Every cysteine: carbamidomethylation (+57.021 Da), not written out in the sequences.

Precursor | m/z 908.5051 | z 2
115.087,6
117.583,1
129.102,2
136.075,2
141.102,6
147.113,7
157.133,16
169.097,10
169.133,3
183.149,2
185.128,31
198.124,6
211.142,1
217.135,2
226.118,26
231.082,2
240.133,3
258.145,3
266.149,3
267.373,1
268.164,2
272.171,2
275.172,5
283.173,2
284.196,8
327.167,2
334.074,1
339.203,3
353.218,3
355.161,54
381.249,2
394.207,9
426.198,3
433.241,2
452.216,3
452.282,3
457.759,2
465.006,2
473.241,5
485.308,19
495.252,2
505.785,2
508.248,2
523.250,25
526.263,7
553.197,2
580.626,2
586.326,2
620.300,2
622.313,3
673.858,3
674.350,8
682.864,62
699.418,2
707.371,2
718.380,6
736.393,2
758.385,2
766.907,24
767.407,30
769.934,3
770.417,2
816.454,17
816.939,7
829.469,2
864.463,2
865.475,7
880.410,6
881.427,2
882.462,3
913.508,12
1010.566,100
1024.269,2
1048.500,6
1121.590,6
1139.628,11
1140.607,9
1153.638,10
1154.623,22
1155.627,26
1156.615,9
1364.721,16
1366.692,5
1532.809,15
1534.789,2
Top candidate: ALVPAPQEPPPSFPIQK (confidence 99%)
Modifications: none; Elemental formula: C86H134N20O23; Mass error: +1.4 ppm; Explained intensity: 74%; Stretches of unproven order: A1-L2, P6-E8, P11-F13, P14-I15
Fragment annotation: y1-18 at 129.102; internal PA-28 at 141.102; y1 at 147.113; a2 at 157.133; internal PA at 169.097; internal PI-28 at 183.149; b2 at 185.128; internal PQ-28 at 198.124; internal PI at 211.142; internal PQ at 226.118; y2-17 at 258.145; internal PAP at 266.149; internal VPA at 268.164; y2 at 275.172; b3 at 284.196; internal PIQ at 339.203; internal PQE at 355.161; b4 at 381.249; internal PAPQ at 394.207; internal APQE at 426.198; internal PQEP at 452.216; b5 at 452.282; y4 at 485.308; y9^2 at 505.785; internal PAPQE at 523.250; internal PPPSF at 526.263; internal PAPQEP at 620.300; y12-18^2 at 673.858; y12-17^2 at 674.350; y12^2 at 682.864; y13^2 at 718.380; y14-17^2 at 758.385; y14^2 at 766.907; y14^2 M+1 at 767.407; y7 at 816.454; y16-17^2 at 864.463; y8 at 913.508; y9 at 1010.566; y10-18 at 1121.590; y12 at 1364.721; y14 at 1532.809

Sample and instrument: Sampled organism(s): Homo sapiens. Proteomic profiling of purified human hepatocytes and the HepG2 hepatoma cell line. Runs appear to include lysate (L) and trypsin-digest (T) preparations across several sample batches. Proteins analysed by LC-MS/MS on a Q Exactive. Conditions of this sample: method: Q Exactive, LC-MS/MS. For these spectra the fragmentation method was HCD.